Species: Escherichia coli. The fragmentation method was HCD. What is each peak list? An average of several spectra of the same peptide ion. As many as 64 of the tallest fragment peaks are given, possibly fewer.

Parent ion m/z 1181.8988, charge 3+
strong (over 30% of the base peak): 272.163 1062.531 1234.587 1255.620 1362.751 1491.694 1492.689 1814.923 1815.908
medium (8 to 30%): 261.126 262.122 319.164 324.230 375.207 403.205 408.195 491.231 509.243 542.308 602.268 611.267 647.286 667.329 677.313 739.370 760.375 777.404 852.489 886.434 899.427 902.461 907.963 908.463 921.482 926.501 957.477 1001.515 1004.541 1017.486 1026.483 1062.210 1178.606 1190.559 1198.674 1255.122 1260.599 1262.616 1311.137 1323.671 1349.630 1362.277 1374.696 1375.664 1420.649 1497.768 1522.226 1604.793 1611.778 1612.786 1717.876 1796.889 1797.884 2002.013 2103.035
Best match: SALMFN(deam)LQEPYFTWPLIAADGGYAFKYEN(deam)GK (prob. 0.95)
Monoisotopic mass: 3542.6744 Da
Explained intensity: 57%
Backbone bonds with an ion: 15 of 30
Protein match: Maltose/maltodextrin-binding periplasmic protein (malE, P0AEX9)
Residues: 171-201
Residues the ladder does not order: S1-L3, F5-E9, P10-W14, G21-Y23, Y27-E28, N29-K31
Fragment matches: {"int PY": 261.13, "b(3)": 272.16, "y(3)": 319.16, "int PLI": 324.23, "a(4)": 375.21, "b(4)": 403.21, "int PYF": 408.20, "int PYFT": 509.24, "y(5)": 611.27, "b(6)-H2O": 647.29, "y(6)": 739.37, "b(7)-H2O": 760.38, "y(7)": 886.43, "y(17)^2": 907.96, "y(17)^2 M+1": 908.46, "y(8)": 957.48, "b(9)-H2O": 1017.49, "y(11)": 1234.59, "y(22)^2": 1255.12, "y(22)^2 M+1": 1255.62, "y(23)-NH3^2": 1311.14, "y(12)": 1349.63, "y(13)": 1420.65, "y(14)": 1491.69, "y(14) M+1": 1492.69, "y(15)": 1604.79, "y(16)": 1717.88, "y(17)-H2O": 1796.89, "y(17)-NH3": 1797.88, "y(17)": 1814.92, "y(17) M+1": 1815.91}